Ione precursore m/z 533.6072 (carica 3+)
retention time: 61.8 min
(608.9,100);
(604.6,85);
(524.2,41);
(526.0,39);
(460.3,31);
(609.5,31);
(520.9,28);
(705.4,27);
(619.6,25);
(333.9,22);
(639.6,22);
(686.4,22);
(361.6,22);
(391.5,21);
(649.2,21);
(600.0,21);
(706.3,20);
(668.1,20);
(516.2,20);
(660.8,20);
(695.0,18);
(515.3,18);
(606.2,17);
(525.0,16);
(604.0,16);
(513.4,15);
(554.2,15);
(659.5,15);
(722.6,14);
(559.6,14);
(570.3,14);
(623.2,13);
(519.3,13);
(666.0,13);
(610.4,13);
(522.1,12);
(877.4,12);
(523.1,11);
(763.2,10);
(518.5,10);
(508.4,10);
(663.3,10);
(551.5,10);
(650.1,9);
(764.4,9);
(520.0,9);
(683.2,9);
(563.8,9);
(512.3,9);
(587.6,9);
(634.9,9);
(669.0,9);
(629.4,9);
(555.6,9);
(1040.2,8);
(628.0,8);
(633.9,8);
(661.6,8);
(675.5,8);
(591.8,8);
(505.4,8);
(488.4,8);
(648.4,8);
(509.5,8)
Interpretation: YDPTETGLYVVSVR
Assignment confidence: fairly confident, 90%
Alternative assignments: n/a
Mods: none | Calculated monoisotopic mass: 1597.7988 Da | Matched intensity: 16% | Bonds covered: 5 of 13
Fragment annotation:
y4 460.3
y9-H2O 2+ 488.4
b9 2+ 520.9
y5 559.6
b10 2+ 570.3
b5 606.2
b12 2+ 663.3
y6-NH3 705.4
y6 722.6
b8 877.4

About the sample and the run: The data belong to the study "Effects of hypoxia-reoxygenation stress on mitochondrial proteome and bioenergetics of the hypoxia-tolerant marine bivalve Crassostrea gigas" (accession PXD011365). organism=Magallana gigas. The sample: material: gill mitochondria. Digestion was done with trypsin. Acquired with CID fragmentation. Fragments were measured at unit resolution, so match them within 0.5 m/z.